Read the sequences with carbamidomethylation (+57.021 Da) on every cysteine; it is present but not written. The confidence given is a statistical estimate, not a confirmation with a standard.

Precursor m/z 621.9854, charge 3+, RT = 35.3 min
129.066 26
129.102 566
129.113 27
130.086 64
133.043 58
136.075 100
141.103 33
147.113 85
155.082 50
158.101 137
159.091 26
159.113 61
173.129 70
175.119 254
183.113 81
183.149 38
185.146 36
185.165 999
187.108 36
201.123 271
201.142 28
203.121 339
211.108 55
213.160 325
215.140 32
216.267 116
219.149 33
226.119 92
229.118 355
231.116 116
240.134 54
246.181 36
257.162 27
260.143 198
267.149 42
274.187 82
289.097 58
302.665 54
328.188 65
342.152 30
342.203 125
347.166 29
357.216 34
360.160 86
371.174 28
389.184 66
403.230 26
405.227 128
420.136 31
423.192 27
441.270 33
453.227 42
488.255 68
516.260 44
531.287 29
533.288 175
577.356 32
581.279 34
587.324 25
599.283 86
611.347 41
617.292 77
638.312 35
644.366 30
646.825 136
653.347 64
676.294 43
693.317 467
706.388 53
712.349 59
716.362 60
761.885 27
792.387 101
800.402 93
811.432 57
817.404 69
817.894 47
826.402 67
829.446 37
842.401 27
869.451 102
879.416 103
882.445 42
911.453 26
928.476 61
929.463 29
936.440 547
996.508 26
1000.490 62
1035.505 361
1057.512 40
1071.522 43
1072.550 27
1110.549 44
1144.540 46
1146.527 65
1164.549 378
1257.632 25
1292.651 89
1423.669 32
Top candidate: LVEVMKEVGSVCQMVR (99%)
Chemical formula: C78H138N22O24S3
Monoisotopic mass: 1862.9416 Da
Precursor error: -3.9 ppm
Intensity explained: 69%
Bonds covered: 14 of 15
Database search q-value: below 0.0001
Matched peaks:
175.119,y1
274.187,y2
405.227,y3
203.121,y3^2
533.288,y4
267.149,y4^2
693.317,y5
347.166,y5^2
792.387,y6
879.416,y7
936.440,y8
1035.505,y9
1164.549,y10
1292.651,y11
646.825,y11^2
1423.669,y12
712.349,y12^2
761.885,y13^2
826.402,y14^2
213.160,b2
342.203,b3
441.270,b4
829.446,b7
257.162,y2-NH3
516.260,y4-NH3
676.294,y5-NH3
1146.527,y10-H2O
638.312,y11-NH3^2
817.404,y14-H2O^2
817.894,y14-NH3^2
811.432,b7-H2O
185.165,a2
159.113,int SV-CO
187.108,int SV
201.123,int VE-CO
211.108,int VE-H2O
229.118,int VE
231.116,int VM
260.143,int MK
289.097,int CQ
328.188,int VEV
357.216,int KEV
360.160,int EVM
371.174,int MKE-H2O
389.184,int MKE
420.136,int CQM
488.255,int EVMK
129.113,immonium R
133.043,immonium C(cam)

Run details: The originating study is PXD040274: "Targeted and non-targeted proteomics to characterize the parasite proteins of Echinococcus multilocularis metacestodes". The biological source of the sample is Echinococcus multilocularis. Experimental condition: material: metacestode vesicle tissue; method: nanoLC C18, Q Exactive, data-dependent label-free. The digesting enzyme was trypsin. Ions fragmented via HCD.